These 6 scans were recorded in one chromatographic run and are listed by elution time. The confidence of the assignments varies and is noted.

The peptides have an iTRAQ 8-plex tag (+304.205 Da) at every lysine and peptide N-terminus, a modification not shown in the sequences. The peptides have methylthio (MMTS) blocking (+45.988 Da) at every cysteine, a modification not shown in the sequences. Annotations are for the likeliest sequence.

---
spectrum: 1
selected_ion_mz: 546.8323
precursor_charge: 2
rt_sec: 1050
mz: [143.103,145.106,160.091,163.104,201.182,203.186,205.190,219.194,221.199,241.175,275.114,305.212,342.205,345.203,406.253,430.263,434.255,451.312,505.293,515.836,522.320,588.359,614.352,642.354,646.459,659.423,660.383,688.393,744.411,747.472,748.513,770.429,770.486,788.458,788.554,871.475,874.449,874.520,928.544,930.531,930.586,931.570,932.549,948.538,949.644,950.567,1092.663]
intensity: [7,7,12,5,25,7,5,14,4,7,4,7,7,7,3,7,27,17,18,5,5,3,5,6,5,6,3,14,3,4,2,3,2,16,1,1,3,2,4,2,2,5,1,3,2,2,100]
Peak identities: none
Candidate: unknown

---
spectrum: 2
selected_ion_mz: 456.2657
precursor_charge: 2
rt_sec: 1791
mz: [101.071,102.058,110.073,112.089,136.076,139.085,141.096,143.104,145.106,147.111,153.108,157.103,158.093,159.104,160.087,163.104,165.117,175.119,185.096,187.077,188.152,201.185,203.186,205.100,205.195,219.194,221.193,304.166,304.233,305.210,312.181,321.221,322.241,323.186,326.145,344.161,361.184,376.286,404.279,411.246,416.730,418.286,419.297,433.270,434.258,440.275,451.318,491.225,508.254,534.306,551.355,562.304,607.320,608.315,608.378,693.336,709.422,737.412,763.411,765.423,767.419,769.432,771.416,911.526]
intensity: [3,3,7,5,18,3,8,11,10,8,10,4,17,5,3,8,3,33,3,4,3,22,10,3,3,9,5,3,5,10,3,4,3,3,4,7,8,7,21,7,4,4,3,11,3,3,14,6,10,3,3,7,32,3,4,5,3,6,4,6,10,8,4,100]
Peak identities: none
Candidate: no reliable match

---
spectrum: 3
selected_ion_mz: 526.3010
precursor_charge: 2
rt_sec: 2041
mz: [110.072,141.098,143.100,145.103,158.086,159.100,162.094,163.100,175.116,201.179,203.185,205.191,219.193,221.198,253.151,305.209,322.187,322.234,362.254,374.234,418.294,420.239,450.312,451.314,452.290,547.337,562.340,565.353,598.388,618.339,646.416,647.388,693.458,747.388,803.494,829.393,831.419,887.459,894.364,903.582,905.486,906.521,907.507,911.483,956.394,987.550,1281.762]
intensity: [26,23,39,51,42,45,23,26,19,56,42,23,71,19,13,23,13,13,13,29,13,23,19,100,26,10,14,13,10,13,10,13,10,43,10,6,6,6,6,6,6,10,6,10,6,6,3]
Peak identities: none
Candidate: no peptide assigned

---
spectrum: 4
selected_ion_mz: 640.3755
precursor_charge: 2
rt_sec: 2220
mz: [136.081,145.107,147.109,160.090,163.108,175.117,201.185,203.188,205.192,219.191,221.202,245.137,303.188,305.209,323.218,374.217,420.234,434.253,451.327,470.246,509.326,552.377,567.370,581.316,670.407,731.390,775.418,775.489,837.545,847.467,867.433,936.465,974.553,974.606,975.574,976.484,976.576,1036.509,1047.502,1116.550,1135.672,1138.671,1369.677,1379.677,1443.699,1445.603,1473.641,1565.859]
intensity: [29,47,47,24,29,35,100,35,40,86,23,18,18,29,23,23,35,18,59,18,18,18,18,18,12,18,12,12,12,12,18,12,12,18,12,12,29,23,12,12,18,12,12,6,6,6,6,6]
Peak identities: none
Candidate: no peptide assigned

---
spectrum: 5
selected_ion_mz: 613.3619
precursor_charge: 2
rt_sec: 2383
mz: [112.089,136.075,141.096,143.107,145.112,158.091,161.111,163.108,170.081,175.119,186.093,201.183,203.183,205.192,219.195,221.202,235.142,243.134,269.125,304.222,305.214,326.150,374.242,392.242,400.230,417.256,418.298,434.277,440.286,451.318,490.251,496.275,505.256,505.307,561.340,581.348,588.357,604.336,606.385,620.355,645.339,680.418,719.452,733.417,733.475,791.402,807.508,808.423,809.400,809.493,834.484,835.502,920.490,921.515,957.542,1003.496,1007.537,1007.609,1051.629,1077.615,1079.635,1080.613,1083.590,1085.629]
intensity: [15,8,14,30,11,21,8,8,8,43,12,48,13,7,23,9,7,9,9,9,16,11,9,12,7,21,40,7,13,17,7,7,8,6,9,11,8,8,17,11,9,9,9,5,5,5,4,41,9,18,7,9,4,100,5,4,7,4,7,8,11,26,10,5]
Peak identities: 175.119 -> y(1)+ | 158.091 -> y(1)-NH3+ | 606.385 -> b(3)+ | 305.214 -> intact tag | 392.242 -> b(1)+ | 620.355 -> y(5)+ | 719.452 -> b(4)+ | 588.357 -> b(3)-H2O+ | 1051.629 -> b(7)+ | 834.484 -> y(7)+
Candidate: STLLFGQR
Posterior probability: 30%

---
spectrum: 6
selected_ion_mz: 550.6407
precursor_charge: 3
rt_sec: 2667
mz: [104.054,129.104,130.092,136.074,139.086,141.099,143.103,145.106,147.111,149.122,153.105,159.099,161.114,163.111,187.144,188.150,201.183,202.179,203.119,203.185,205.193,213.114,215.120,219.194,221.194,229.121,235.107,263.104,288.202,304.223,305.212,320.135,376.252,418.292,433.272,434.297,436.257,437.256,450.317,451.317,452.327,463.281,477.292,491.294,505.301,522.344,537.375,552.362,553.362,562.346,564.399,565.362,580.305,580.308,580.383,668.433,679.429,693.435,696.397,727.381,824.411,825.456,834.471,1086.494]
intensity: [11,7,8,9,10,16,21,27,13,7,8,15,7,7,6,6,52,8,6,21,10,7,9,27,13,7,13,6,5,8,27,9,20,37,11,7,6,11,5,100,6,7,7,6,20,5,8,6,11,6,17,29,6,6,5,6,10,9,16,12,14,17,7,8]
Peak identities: 451.317 -> y(1)+ | 305.212 -> intact tag | 505.301 -> b(2)+ | 376.252 -> b(1)+ | 825.456 -> precursor++ | 564.399 -> y(2)+ | 824.411 -> b(5)+ | 679.429 -> y(3)+ | 1086.494 -> b(7)+ | 477.292 -> a(2)+ | 434.297 -> y(1)-NH3+
Candidate: AEFGDFDIK
Posterior probability: 80%

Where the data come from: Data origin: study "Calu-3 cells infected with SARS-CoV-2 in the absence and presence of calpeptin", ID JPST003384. The sample is from Homo sapiens. Recorded for this sample: strain: Calu-3; material: cells. Digested with trypsin. Source instrument: TripleTOF 5600.